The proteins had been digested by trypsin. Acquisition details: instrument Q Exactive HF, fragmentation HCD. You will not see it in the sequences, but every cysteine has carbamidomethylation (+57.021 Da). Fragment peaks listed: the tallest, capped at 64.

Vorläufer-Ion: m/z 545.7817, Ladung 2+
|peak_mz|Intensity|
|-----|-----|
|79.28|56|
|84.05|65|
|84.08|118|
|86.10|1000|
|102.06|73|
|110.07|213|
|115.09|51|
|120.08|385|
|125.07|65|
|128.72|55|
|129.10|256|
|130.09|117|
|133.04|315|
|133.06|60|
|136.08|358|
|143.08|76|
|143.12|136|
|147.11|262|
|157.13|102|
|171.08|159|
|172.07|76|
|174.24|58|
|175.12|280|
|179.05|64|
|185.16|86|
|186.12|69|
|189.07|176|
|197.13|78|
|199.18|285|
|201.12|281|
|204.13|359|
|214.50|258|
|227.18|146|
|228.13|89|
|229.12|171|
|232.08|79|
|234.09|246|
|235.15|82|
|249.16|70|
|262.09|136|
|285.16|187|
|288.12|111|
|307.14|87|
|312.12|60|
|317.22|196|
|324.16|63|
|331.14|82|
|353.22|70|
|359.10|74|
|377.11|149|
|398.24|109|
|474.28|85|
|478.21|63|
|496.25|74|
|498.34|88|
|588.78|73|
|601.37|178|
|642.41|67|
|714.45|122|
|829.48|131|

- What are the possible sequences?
  CTDLGNLLGK
How sure: confident

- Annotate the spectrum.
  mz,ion
147.11,y1
204.13,y2
317.22,y3
601.37,y6
714.45,y7
829.48,y8
262.09,b2
377.11,b3
129.10,y1-18
130.09,y1-17
186.12,y2-18
359.10,b3-18
133.04,a1
234.09,a2
285.16,int(LGN)
398.24,int(LGNL)
84.08,Imm-K-17
86.10,Imm-L/I

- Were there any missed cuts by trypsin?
  Zero missed sites.